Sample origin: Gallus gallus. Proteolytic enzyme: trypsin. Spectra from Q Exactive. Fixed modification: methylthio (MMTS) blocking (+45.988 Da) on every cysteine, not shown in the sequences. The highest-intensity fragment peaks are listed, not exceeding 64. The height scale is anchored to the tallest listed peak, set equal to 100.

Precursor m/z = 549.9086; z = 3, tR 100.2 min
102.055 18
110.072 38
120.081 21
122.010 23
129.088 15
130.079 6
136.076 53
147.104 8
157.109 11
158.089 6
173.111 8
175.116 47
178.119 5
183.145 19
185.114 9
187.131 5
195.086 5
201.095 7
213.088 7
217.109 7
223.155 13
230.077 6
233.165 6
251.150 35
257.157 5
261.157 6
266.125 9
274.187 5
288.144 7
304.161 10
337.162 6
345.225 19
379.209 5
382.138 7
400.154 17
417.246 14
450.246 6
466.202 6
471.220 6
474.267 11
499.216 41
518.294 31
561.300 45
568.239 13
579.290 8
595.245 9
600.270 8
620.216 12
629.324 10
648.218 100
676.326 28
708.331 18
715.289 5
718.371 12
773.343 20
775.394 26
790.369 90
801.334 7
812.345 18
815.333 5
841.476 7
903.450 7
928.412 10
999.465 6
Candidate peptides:
#1 HLCVCPINDSEAVR [secure]
PTMs: only the fixed ones; Formula: C66H110N20O21S4; Theoretical neutral mass: 1646.7037 Da; Error: +0.1 ppm; Explained intensity: 54%; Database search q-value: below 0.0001; Measured neutral mass: 1646.704 Da
Fragment annotation:
imm. E	102.055
imm. H	110.072
y1-H2O	157.109
y1	175.116
a2	223.155
int(ND)	230.077
b2	251.150
y2-NH3	257.157
y2	274.187
y3	345.225
b3-H2O	382.138
a4	471.220
y4	474.267
b4	499.216
y5	561.300
a5	620.216
b5	648.218
y6	676.326
y7-NH3	773.343
y7	790.369
y8	903.450
Probable co-eluting peptide: IAGHAEEYGAETLER, charge 3, m/z 549.27; its peaks: y2 304.161, b4 379.209, y3 417.246, b5 450.246, y4 518.294, b6 579.290, b7 708.331, y6 718.371, y7 775.394, b9 928.412